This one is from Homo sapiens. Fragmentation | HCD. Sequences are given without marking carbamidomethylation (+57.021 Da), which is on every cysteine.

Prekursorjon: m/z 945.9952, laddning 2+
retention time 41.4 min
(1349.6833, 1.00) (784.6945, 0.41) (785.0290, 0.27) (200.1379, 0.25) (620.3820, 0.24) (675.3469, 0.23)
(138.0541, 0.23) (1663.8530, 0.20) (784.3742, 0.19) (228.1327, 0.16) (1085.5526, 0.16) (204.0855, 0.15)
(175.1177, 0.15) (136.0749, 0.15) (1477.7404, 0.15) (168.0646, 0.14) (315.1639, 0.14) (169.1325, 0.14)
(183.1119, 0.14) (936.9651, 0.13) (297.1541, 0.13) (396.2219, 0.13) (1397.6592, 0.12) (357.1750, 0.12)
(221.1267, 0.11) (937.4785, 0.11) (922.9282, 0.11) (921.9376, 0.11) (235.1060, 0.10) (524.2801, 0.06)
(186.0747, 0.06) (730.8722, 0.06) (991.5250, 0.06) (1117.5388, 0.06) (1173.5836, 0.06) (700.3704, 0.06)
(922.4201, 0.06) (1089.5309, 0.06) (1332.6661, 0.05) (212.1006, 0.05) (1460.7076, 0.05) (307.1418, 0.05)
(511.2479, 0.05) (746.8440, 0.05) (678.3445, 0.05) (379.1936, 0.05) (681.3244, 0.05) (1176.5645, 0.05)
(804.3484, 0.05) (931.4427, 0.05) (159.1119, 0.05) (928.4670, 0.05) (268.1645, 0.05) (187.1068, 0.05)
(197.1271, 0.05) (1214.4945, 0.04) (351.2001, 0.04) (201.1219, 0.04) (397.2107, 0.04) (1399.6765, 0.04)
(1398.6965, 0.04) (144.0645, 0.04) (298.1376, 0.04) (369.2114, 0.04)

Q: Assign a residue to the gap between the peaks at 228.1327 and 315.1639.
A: Delta = 87.0312; match: serine (S) (residue mass 87.0320).

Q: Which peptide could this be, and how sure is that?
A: QVSVQPNFQQDKFLGR 99%

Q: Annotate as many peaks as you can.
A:
- internal VS-CO, 159.11
- y1, 175.12
- internal VS, 187.11
- a2, 200.14
- internal PN, 212.10
- b2, 228.13
- b3-H2O, 297.15
- b3-NH3, 298.14
- b3, 315.16
- b4-H2O, 396.22
- b5-H2O, 524.28
- y5, 620.38
- y11^2, 675.35
- precursor-NH3^2, 937.48
- y8, 991.53
- y11-NH3, 1332.67
- y11, 1349.68
- b12, 1399.68
- y12-NH3, 1460.71
- y12, 1477.74
- y14, 1663.85

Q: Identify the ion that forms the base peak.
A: Peak at m/z 1349.6833, assigned y11: the last 11 residues (PNFQQDKFLGR), charge 1+.

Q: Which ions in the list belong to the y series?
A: y1, y5, y8, y11, y12 and y14.

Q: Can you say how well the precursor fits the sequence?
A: Calculation gives m/z 945.9947, hence an error of +0.6 ppm.